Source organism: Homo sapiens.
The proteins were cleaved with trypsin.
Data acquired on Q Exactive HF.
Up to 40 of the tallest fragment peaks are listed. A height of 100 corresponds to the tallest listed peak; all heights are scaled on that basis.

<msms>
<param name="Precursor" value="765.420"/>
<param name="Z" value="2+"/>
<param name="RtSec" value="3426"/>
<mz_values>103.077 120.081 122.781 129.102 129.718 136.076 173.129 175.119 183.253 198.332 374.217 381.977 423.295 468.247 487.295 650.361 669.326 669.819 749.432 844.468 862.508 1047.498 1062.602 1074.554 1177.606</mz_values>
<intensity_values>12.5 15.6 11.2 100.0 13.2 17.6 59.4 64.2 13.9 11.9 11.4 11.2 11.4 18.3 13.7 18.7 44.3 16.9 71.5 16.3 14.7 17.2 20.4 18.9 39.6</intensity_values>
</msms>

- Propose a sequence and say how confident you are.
  (pyro)-QLKDEAIVYLAQR [0.99]

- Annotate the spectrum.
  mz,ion
175.119,y1+
374.217,y3+
487.295,y4+
650.361,y5+
749.432,y6+
862.508,y7+
1062.602,y9+
1177.606,y10+
468.247,b4+
136.076,Imm-Y

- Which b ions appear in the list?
  b4.

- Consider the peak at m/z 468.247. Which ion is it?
  The signal at m/z 468.247 is annotated b4+: the first 4 residues (QLKD), charge 1+.

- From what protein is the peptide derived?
  F-box/LRR-repeat protein 15 (FBXL15, Q9H469), residues 178 to 190.